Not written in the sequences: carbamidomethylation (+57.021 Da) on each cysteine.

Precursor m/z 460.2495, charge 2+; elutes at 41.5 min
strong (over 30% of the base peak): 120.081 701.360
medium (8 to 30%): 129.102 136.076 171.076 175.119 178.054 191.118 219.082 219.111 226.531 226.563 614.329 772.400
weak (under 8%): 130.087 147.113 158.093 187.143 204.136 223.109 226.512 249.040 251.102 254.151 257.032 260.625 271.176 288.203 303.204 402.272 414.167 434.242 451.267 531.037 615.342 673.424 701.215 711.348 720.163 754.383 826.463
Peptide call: DMGTIVVGK, fairly confident
Mods: none | Calculated monoisotopic mass: 918.4845 Da | Error: -0.0 ppm | Explained intensity: 10% | Cleavages seen: 5 of 8 | Observed mass: 918.484 Da | Residues whose order the peaks leave open: D1-M2, G3-I5
Labelled peaks: 129.102 = y1-H2O, 130.087 = y1-NH3, 147.113 = y1, 204.136 = y2, 219.082 = a2, 303.204 = y3, 402.272 = y4, 673.424 = y7
Apparently also in the isolation window: FASYYIR (2+), giving 175.119 = y1, 219.111 = b2, 288.203 = y2, 451.267 = y3, 614.329 = y4, 701.360 = y5, 772.400 = y6

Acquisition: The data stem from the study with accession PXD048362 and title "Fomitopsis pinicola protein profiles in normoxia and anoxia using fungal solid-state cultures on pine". Sample species: Fomitopsis pinicola. Protease for the digest: trypsin. MS used: Orbitrap Exploris 480.